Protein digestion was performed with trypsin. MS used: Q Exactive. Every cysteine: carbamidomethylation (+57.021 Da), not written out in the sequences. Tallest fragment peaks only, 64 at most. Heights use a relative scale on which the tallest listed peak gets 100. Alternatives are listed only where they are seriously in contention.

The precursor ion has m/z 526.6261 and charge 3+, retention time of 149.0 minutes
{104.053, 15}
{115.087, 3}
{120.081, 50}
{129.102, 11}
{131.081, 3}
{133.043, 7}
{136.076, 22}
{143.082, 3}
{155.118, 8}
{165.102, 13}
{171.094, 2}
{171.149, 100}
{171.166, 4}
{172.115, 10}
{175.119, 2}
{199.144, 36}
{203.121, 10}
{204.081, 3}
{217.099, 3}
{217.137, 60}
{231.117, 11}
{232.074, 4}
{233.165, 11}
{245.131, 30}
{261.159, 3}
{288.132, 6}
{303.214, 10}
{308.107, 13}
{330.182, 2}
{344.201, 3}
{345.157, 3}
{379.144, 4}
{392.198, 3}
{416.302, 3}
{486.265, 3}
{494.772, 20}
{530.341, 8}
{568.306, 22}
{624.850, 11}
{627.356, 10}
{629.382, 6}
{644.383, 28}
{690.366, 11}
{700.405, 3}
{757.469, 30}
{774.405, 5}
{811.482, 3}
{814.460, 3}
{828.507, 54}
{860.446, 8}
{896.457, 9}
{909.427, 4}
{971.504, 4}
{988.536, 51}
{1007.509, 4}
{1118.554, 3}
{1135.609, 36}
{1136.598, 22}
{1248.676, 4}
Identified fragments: {"y2": 303.214, "y3": 416.302, "y4": 530.341, "y5": 644.383, "y6": 757.469, "y7": 828.507, "y8": 988.536, "y8 2+": 494.772, "y9": 1135.609, "y9 2+": 568.306, "y10 2+": 624.850, "y11 2+": 690.366, "b2": 199.144, "b3": 330.182, "y1-H2O": 129.102, "y5-NH3": 627.356, "y7-NH3": 811.482, "y8-NH3": 971.504, "a2": 171.149, "internal VM-CO": 203.121, "internal CA-CO": 204.081, "internal ML-CO": 217.137, "internal VM": 231.117, "internal CA": 232.074, "internal LF-CO": 233.165, "internal ML": 245.131, "internal LF": 261.159, "internal FC": 308.107, "internal VML": 344.201, "internal CAL": 345.157, "internal FCA": 379.144, "internal MLF": 392.198, "imm. M": 104.053, "imm. F": 120.081, "imm. C(cam)": 133.043}
Call: VVMLFCALNNIRK
Reliability: 99%
Mods: only the fixed ones
Elemental formula: C70H120N20O17S2
Calculated mass: 1576.8582 Da
Precursor mass error: -1.1 ppm
Share of listed intensity explained: 82%
Bond coverage: 10 of 12
Observed mass: 1576.856 Da
Order not fixed by the main ion series: R12-K13